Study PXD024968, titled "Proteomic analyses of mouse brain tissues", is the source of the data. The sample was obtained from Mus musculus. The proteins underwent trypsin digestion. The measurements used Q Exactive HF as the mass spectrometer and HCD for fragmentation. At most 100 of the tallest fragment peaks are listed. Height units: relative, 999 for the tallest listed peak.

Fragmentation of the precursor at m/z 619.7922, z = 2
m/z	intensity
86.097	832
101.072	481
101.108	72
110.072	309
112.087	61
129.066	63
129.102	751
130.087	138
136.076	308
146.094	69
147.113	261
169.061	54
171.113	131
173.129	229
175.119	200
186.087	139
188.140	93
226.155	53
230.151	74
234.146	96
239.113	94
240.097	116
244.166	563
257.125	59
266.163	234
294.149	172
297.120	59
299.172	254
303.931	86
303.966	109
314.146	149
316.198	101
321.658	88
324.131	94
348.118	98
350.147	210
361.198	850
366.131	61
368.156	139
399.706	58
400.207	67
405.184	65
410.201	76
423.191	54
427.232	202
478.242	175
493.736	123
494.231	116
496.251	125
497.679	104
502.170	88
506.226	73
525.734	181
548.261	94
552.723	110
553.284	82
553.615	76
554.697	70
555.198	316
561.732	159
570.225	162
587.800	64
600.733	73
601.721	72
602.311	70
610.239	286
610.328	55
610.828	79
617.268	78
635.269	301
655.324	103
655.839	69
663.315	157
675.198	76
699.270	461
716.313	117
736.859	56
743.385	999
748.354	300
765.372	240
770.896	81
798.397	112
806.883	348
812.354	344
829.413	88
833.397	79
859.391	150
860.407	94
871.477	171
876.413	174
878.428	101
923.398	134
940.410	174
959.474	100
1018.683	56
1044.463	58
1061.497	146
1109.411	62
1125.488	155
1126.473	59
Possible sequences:
- IGQQIEM[Oxidation]EM[Oxidation]K [very strong]
Chemical formula: C50H87N13O19S2; Monoisotopic mass: 1237.5683 Da; Precursor error: +1.3 ppm; Intensity explained: 37%; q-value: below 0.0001; From protein: Titin (Ttn, A2ASS6); Position in protein: 3450-3459; Protein's organism: Mus musculus; Order taken from the database: none
Labelled peaks: {"86.097": "immonium L/I", "101.072": "immonium Q", "101.108": "immonium K", "129.102": "y1-H2O", "130.087": "y1-NH3", "147.113": "y1", "171.113": "b2", "230.151": "y2-CH4SO", "294.149": "y2", "299.172": "b3", "314.146": "int. GQQ", "405.184": "y3-H2O", "410.201": "b4-NH3", "423.191": "y3", "427.232": "b4", "506.226": "y4-CH4SO", "525.734": "y8-H2O++", "570.225": "y4", "635.269": "y5-CH4SO", "699.270": "y5", "748.354": "y6-CH4SO", "812.354": "y6", "876.413": "y7-CH4SO", "923.398": "y7-NH3", "940.410": "y7", "1061.497": "y9-CH4SO", "1125.488": "y9"}